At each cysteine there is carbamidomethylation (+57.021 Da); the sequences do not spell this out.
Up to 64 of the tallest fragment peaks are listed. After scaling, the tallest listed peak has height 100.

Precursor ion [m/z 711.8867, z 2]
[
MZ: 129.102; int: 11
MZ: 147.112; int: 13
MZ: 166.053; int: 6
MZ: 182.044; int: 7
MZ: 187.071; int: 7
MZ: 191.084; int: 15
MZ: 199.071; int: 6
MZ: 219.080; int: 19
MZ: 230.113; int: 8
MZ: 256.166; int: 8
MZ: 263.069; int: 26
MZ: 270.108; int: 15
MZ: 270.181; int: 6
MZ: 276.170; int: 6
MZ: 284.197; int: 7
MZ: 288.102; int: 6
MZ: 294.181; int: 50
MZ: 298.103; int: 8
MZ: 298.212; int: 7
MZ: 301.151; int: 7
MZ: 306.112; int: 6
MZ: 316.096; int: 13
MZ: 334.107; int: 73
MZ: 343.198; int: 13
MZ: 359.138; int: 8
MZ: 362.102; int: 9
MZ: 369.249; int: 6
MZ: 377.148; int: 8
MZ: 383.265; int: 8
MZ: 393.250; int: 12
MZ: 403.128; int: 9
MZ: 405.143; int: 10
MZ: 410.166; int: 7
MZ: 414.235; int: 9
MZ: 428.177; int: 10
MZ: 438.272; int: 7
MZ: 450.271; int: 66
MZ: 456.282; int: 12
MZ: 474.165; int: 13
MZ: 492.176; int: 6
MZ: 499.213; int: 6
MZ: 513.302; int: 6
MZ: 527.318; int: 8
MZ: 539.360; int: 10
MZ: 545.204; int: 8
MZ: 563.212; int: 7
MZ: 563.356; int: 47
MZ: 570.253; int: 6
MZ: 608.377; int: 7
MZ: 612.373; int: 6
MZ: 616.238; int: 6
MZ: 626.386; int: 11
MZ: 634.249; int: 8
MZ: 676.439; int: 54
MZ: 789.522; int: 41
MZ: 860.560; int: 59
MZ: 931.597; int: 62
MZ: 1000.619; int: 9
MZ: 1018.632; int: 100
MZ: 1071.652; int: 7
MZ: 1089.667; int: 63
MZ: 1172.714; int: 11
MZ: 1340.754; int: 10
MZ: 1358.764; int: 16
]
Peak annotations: y1 +K 147.112 | y2 +F 294.181 | y3 +V 393.250 | y4 +G 450.271 | y5 +L 563.356 | y6 +L 676.439 | y7 +I 789.522 | y8 +A 860.560 | y9 +A 931.597 | y10 +S 1018.632 | y11 +A 1089.667 | b2 +AD 187.071 | b3 +M[Oxidation] 334.107 | b4 +A 405.143 | b5 +S 492.176 | b6 +A 563.212 | b7 +A 634.249 | y1-H2O 129.102 | y2-H2O 276.170 | y10-H2O 1000.619 | y11-H2O 1071.652 | b3-CH4SO 270.108 | b3-H2O 316.096 | b5-CH4SO 428.177 | b5-H2O 474.165 | b6-CH4SO 499.213 | b6-H2O 545.204 | b7-CH4SO 570.253 | b7-H2O 616.238 | a3 306.112 | a4 377.148 | int(M[Oxidation]A-CO) 191.084 | int(M[Oxidation]A) 219.080 | int(ASA) 230.113 | int(AAI) 256.166 | int(DM[Oxidation]) 263.069 | int(LGV) 270.181 | int(LLG) 284.197 | int(AIL) 298.212 | int(ASAA) 301.151 | int(SAAI) 343.198 | int(AAIL) 369.249 | int(LLGV) 383.265
Top hit: ADM[Oxidation]ASAAILLGVFK
P(correct): 0.99
PTMs: oxidation on M3; Theoretical neutral mass: 1421.7588 Da; Error: +0.0 ppm; Matched intensity: 84%; Cleavages seen: 12 of 13; Measured neutral mass: 1421.759 Da; Order taken from the database: A1-D2

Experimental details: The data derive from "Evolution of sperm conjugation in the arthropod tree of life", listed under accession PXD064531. Experimental condition: organism: Cuerna striata; material: spermatostyles (pooled from several males); extract: SDS-PAGE gel slice, in-gel tryptic digest; fraction: gel slice 3. Digestion enzyme: trypsin. The mass spectrometer was Orbitrap Fusion Lumos.